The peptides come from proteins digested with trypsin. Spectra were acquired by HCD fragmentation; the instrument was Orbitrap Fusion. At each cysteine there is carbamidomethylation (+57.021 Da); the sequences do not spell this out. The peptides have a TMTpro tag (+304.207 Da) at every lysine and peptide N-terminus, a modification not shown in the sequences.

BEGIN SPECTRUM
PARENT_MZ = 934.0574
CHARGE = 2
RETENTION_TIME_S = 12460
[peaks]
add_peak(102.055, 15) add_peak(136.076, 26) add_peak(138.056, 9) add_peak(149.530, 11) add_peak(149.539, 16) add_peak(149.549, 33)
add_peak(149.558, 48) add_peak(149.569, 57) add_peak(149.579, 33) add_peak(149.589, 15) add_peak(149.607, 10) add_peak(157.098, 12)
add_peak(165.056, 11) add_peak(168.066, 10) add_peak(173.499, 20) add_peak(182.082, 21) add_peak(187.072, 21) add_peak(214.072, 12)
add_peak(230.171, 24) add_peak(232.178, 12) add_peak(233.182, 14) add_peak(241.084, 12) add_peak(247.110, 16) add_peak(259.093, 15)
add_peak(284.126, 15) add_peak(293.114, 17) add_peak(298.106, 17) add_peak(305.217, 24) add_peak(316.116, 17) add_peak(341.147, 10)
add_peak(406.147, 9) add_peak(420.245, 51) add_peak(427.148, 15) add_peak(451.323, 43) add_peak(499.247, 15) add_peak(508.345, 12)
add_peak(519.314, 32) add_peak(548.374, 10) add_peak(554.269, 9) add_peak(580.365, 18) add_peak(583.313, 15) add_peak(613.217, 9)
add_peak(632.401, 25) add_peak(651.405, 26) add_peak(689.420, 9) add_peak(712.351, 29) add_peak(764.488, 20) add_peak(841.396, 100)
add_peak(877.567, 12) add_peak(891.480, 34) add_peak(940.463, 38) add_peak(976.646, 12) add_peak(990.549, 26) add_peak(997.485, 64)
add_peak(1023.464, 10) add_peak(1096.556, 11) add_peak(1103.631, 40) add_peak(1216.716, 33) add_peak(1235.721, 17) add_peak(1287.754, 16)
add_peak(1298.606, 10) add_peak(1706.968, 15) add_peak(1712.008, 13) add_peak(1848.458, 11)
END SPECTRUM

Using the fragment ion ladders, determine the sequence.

For the precursor at m/z 934.0574 in charge state 2+, the neutral mass is 1866.100 Da.

Series: y; read from: C-terminus; start: water plus a proton (19.018):
y1 451.323: +432.305 = K(+304.21)
y2 580.365: +129.042 = E
y3 651.405: +71.040 = A
y4 764.488: +113.083 = L/I
y5 877.567: +113.079 = L/I
y6 976.646: +99.079 = V
y? 1235.721: +259.075 = residues left unassigned
Gap from the last y ion to MH+: 631.39 = residues left unassigned

Reading the b ions from the N-terminus, with a proton (1.007) as the start:
b1 420.245: +419.238 = D with the terminal +304.21
b2 519.314: +99.069 = V
b3 632.401: +113.087 = L/I
b4 689.420: +57.019 = G
b6 891.480: +202.060 = a gap that could be A + M, or D + S
b7 990.549: +99.069 = V
b8 1103.631: +113.082 = L/I
b9 1216.716: +113.085 = L/I
b10 1287.754: +71.038 = A
From the last b ion to the whole peptide (MH+ - H2O): 561.34 = a gap that could be E + K(+304.21)

What the steps support is DVLG<gap 202.060>VLLAEK; they leave the rest open. L is written for L/I.

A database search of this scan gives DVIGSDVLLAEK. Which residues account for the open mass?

SD accounts for the 202.060 gap (calc. 202.059).
Calculated mass 1866.096 Da; observed 1866.100 Da.

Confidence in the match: almost certain
Peak identities: 102.055: imm(E), 305.217: cleaved tag, 420.245: b1+, 451.323: y1+, 519.314: b2+, 580.365: y2+, 632.401: b3+, 651.405: y3+, 689.420: b4+, 764.488: y4+, 877.567: y5+, 891.480: b6+, 976.646: y6+, 990.549: b7+, 1103.631: b8+, 1216.716: b9+, 1235.721: y9+, 1287.754: b10+